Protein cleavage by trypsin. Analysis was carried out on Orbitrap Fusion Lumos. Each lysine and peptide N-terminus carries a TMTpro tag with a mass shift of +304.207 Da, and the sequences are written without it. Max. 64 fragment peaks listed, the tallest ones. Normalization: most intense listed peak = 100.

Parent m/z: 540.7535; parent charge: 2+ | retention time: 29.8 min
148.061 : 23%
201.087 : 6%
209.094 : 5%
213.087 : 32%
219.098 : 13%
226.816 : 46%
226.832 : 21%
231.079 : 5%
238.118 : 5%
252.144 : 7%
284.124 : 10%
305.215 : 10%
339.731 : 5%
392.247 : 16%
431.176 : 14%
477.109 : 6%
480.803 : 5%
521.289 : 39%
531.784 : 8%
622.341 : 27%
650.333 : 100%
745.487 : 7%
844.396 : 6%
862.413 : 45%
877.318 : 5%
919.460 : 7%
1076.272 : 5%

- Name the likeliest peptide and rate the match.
  SEEPDAE
P(correct): 0.98

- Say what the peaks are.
  y1 at 148.06, y2 at 219.10, y4 at 431.18, b1 at 392.25, b2 at 521.29, b3 at 650.33, b5 at 862.41, y2-H2O at 201.09, b5-H2O at 844.40, a3 at 622.34, int PD at 213.09, int PDA at 284.12, cleaved tag at 305.22

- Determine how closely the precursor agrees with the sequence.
  Since the calculated m/z is 540.7544, the error works out to -1.7 ppm.

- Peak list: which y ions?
  y1, y2 and y4.

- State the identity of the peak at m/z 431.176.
  m/z 431.176 is y4: the last 4 residues (PDAE), charge 1+.

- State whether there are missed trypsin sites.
  None present.